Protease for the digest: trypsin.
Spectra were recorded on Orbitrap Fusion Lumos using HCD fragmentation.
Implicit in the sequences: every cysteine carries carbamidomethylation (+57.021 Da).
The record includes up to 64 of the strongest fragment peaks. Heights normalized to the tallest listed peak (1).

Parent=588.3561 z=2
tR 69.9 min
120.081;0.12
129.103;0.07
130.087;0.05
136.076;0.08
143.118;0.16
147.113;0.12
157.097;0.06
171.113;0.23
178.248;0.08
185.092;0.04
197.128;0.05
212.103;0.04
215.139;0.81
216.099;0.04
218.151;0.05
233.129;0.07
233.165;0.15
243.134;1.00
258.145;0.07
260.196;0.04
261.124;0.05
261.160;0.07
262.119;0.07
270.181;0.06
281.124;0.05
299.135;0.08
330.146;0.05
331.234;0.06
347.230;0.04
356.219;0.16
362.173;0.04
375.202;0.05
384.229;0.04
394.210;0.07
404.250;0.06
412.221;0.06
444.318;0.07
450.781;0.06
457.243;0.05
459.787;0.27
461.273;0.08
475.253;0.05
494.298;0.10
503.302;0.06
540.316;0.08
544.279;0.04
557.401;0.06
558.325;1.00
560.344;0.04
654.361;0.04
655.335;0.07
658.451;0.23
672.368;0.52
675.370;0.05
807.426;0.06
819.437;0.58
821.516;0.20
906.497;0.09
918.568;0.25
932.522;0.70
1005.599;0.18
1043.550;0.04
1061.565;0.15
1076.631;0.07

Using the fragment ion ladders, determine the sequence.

The neutral mass calculated from the precursor m/z 588.3561 and charge 2+ is 1174.698 Da.

y ions in order from the C-terminus, measured from water plus a proton (19.018):
y1 147.113: +128.095 = K
y2 218.151: +71.038 = A
y3 331.234: +113.083 = L/I
y4 444.318: +113.084 = L/I
y5 557.401: +113.083 = L/I
y6 658.451: +101.050 = T
y7 821.516: +163.065 = Y
y8 918.568: +97.052 = P
y9 1005.599: +87.031 = S
y10 1076.631: +71.032 = A
How far from the last y ion to MH+? 99.07 = V

The b ions, taken from the N-terminus, build up from a proton (1.007):
b2 171.113: +170.106 = a gap, perhaps A + V, or G + L/I
b3 258.145: +87.032 = S

The matched peptide is VASPYTIILAK, calculated mass 1174.696 Da. The masses do not tell L from I, so that choice is not read from the ladders.

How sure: firm, 99%
Annotation: 129.103: y1-H2O, 130.087: y1-NH3, 136.076: Imm-Y, 143.118: a2, 147.113: y1, 171.113: b2, 218.151: y2, 258.145: b3, 331.234: y3, 362.173: int PYT, 444.318: y4, 450.781: y8-H2O^2+, 459.787: y8^2+, 475.253: int PYTI, 494.298: y9-H2O^2+, 503.302: y9^2+, 557.401: y5, 658.451: y6, 821.516: y7, 918.568: y8, 1005.599: y9, 1076.631: y10
Probably mixed in: LELFNPGGSIK (2+), giving 243.134: b2, 260.196: y2, 347.230: y3, 356.219: b3, 404.250: y4, 461.273: y5, 558.325: y6, 672.368: y7, 819.437: y8, 932.522: y9, 1061.565: y10